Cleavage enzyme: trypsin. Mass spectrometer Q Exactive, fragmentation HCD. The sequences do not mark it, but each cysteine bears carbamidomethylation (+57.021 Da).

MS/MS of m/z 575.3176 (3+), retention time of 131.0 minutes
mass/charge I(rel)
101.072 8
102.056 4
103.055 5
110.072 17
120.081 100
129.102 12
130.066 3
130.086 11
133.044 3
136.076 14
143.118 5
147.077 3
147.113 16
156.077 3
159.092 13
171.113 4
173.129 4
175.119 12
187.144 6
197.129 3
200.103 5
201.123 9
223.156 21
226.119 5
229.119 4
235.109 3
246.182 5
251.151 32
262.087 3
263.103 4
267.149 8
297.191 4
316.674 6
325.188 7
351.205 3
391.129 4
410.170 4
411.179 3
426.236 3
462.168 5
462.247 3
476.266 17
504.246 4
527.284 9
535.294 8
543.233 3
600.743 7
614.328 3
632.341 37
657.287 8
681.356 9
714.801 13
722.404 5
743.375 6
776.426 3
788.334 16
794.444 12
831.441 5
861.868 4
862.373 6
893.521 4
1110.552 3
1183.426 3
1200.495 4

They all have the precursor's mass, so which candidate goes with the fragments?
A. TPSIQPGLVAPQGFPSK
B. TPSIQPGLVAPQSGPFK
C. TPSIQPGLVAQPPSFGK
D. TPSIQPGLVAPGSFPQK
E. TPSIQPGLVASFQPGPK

Best fit: C
Match counts for b and y ions: 7 for A, 7 for B, 10 for C, 6 for D and 6 for E.

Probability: 0.99
Ion assignments: 120.081 Imm-F, 632.341 y6, 147.113 y1, 794.444 b8, 129.102 y1-H2O, 130.086 y1-NH3, 681.356 b7, 201.123 int SI, 527.284 b5, 535.294 y5, 101.072 Imm-Q, 316.674 y6^2, 743.375 y7-NH3, 831.441 y8, 226.119 int QP, 200.103 int AQ, 173.129 int SI-CO, 893.521 b9, 171.113 a2, 426.236 int PSIQ, 351.205 y3, 614.328 y6-H2O, 776.426 b8-H2O, 235.109 int SF